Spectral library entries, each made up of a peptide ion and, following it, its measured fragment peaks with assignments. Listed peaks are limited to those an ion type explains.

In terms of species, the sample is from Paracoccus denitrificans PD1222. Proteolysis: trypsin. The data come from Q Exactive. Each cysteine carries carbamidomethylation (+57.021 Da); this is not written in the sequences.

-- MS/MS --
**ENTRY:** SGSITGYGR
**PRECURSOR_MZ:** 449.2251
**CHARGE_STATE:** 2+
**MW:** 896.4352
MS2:
74.061|0.30 (imm T)
86.097|1.00 (imm L/I)
112.087|0.10 (imm R-NH3)
117.066|0.09 (a_2)
136.076|0.15 (imm Y)
145.061|0.22 (b_2)
158.092|0.10 (y_1-NH3)
175.119|0.26 (y_1)
204.098|0.04 (a_3)
214.082|0.15 (b_3-H2O)
215.114|0.04 (y_2-NH3)
232.093|0.26 (b_3)
232.141|0.06 (y_2)
327.167|0.06 (b_4-H2O)
368.193|0.15 (y_7-H2O^2)
395.205|0.06 (y_3)
452.225|0.39 (y_4)
553.274|0.85 (y_5)
666.361|0.12 (y_6)
753.391|0.07 (y_7)
Reliability: very strong, 99%

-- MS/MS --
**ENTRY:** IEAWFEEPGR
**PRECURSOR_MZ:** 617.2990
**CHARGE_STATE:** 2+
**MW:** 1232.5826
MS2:
86.097|1.00 (imm L/I)
102.056|0.07 (imm E)
112.087|0.02 (imm R-NH3)
120.081|0.08 (imm F)
158.093|0.02 (y_1-NH3)
159.092|0.26 (imm W)
173.092|0.02 (internal EA-CO)
175.119|0.09 (y_1)
201.087|0.02 (internal EA)
215.139|0.92 (a_2)
225.124|0.04 (b_2-H2O)
230.129|0.15 (internal AW-CO)
243.134|0.97 (b_2)
258.124|0.19 (internal AW)
277.119|0.04 (internal FE)
306.160|0.04 (internal WF-CO)
312.167|0.13 (y_3-NH3)
314.171|0.40 (b_3)
329.193|0.50 (y_3)
334.154|0.02 (internal WF)
369.157|0.03 (internal EAW-H2O)
387.166|0.05 (internal EAW)
405.191|0.02 (internal AWF)
406.160|0.02 (internal FEE)
440.224|0.03 (y_4-H2O)
452.206|0.05 (y_7-NH3^2)
458.236|0.21 (y_4)
472.256|0.06 (a_4)
500.253|0.02 (b_4)
534.237|0.02 (internal EAWF)
569.266|0.04 (y_5-H2O)
587.279|0.33 (y_5)
734.347|0.75 (y_6)
920.427|0.36 (y_7)
991.465|0.64 (y_8)
1102.496|0.02 (y_9-H2O)
1120.504|0.12 (y_9)
Reliability: very strong, 99%